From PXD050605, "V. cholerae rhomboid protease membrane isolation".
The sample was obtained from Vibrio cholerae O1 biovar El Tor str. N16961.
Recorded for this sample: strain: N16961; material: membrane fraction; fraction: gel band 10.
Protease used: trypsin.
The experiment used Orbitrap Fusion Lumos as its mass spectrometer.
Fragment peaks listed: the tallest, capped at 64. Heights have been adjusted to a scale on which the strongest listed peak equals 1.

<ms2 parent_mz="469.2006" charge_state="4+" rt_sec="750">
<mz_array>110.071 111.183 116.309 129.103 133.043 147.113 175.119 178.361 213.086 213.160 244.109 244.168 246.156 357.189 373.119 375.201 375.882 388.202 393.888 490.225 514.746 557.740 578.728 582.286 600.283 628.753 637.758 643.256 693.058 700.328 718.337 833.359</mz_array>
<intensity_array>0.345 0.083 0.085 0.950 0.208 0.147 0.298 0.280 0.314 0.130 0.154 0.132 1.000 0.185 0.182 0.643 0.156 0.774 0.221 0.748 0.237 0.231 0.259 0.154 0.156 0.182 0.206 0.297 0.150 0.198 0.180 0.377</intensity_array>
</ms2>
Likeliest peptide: KVC(cam)PDC(cam)SGHDEVDEAR
Certainty: 0.99
Close rivals: none
Chemical formula: C73H116N24O30S2 | Precursor error: +0.1 ppm | Explained intensity: 70% | Backbone bonds with an ion: 10 of 15 | Protein: MSHA biogenesis protein MshE (VC_0405, Q9KUV7) | Measured neutral mass: 1872.773 Da | Order not fixed by the main ion series: K1-C3, P4-D5, S7-H9
Peak assignments:
immonium H 110.071
immonium C(cam) 133.043
y_1 175.119
internal PD 213.086
y_2 246.156
y_3-H2O 357.189
internal C(cam)PD 373.119
y_3 375.201
b_3 388.202
y_4 490.225
y_10^2+ 557.740
b_10^2+ 578.728
b_5 600.283
y_11-H2O^2+ 628.753
y_11^2+ 637.758
b_11^2+ 643.256
y_6-H2O 700.328
y_6 718.337
y_7 833.359